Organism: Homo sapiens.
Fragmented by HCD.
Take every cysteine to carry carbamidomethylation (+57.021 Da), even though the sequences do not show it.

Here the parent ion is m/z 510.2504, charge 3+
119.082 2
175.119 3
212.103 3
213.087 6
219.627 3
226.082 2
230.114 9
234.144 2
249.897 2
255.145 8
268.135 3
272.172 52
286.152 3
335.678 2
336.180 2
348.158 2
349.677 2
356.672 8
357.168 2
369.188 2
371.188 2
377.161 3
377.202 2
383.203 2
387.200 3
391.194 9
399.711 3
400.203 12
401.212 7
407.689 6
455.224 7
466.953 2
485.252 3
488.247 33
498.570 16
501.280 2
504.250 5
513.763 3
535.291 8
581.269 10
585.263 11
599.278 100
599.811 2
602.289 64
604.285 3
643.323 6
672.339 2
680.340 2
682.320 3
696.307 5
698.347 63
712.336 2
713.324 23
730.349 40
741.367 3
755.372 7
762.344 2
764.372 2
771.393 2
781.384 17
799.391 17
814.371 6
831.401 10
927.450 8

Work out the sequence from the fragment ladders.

The precursor m/z of 510.2504 at charge 3+ translates to a neutral mass of 1527.729 Da.

y-ion series, C-terminus onward, starting at 19.018 (water plus a proton):
y1 175.119: +156.101 = R
y2 272.172: +97.053 = P
y3 401.212: +129.040 = E
y4 488.247: +87.035 = S
y5 602.289: +114.042 = N
y6 730.349: +128.060 = Q
y7 831.401: +101.052 = T
The whole peptide (MH+) lies 697.34 above the last y ion, matching a gap of unknown composition

b series (read from the N-terminus; start 1.007, a proton):
b2 286.152: +285.145 = a gap (could be E + R, or V + W, in either order)
b3 387.200: +101.048 = T
b5 599.278: +212.078 = a gap (could be D + P, in either order)
b6 698.347: +99.069 = V
b7 799.391: +101.044 = T
b8 927.450: +128.059 = Q

What the steps support is [285.145]T[212.078]VTQNSEPR; they leave the rest open.

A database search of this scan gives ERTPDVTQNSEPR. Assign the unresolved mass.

285.145 = ER (calculated 285.144)
212.078 = PD (calculated 212.080)
Peptide mass: 1527.728 Da (calculated).

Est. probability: 0.99
Annotated peaks: 175.119 y1, 212.103 int TQ-H2O, 213.087 int PD, 230.114 int TQ, 255.145 y2-NH3, 272.172 y2, 286.152 b2, 349.677 b6++, 356.672 y6-H2O++, 357.168 y6-NH3++, 369.188 b3-H2O, 383.203 y3-H2O, 387.200 b3, 391.194 b7-H2O++, 400.203 b7++, 401.212 y3, 407.689 y7-NH3++, 455.224 b8-H2O++, 488.247 y4, 504.250 precursor-H2O+++, 581.269 b5-H2O, 585.263 y5-NH3, 599.278 b5, 602.289 y5, 680.340 b6-H2O, 698.347 b6, 712.336 y6-H2O, 713.324 y6-NH3, 730.349 y6, 781.384 b7-H2O, 799.391 b7, 814.371 y7-NH3, 831.401 y7, 927.450 b8